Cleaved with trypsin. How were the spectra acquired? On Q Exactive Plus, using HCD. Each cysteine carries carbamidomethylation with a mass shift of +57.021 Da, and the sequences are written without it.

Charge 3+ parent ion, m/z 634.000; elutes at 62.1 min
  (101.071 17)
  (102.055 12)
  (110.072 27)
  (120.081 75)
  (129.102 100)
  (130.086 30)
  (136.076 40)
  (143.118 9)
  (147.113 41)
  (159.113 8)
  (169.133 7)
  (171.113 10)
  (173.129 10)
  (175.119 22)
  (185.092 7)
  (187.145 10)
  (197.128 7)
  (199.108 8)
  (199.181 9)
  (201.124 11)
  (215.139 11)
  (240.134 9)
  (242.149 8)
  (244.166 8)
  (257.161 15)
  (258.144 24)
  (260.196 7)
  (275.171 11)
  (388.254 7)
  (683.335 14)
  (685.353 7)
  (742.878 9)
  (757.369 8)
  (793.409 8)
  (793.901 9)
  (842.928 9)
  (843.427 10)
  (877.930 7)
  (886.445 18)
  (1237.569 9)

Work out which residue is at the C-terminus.
K, that is, lysine.

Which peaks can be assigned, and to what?
101.07: immonium Q
102.06: immonium E
120.08: immonium F
129.10: y1-H2O
130.09: y1-NH3
136.08: immonium Y
147.11: y1
173.13: int. VT-CO
199.11: b2-NH3
201.12: int. VT
242.15: int. LQ
257.16: y2-H2O
258.14: y2-NH3
275.17: y2
388.25: y3
683.34: b12++
685.35: y11++
742.88: y12++
842.93: y14++
843.43: y14++ isotope
877.93: y15-NH3++
886.45: y15++

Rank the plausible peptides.
KSVTDSIRDEYAFLQK
P(correct): 0.99
Alternative assignments: none found

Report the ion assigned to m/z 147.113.
m/z 147.113 is assigned as y1, that is, the last residue (K), charge 1+.

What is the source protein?
Dynamin-1-like protein (DNM1L, O00429), residues 256 to 271.